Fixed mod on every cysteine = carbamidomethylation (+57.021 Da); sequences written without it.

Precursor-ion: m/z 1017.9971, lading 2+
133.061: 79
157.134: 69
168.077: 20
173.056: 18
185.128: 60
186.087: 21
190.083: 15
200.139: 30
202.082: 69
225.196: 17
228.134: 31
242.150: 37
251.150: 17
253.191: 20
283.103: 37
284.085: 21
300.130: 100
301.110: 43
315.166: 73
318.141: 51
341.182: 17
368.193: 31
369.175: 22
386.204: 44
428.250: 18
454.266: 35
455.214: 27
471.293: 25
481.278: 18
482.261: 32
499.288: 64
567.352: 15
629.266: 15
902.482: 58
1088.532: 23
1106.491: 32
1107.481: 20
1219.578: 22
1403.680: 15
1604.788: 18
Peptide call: ALSNLIDVYHNYSNIQGN, 0.90
Modifications: none
Calculated monoisotopic mass: 2033.9807 Da
Precursor mass error: -0.5 ppm
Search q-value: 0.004
Protein's organism: Mus musculus
Measured neutral mass: 2033.980 Da
Order not shown by the fragments: A1-L2, S3-N4, I6-I15
Peak labels:
133.061 y1
157.134 a2
173.056 y2-NH3
185.128 b2
186.087 int(QG)
190.083 y2
200.139 int(NL-CO)
202.082 int(SN)
228.134 int(NL)
242.150 int(IQ)
300.130 y3-H2O
315.166 int(LSN)
318.141 y3
368.193 b4-H2O
369.175 b4-NH3
386.204 b4
428.250 int(LSNL)
471.293 a5
481.278 b5-H2O
482.261 b5-NH3
499.288 b5

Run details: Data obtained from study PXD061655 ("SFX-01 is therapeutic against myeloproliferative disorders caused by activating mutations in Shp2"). The sample was sourced from Mus musculus. The digesting enzyme was trypsin. The peptides were measured on Q Exactive.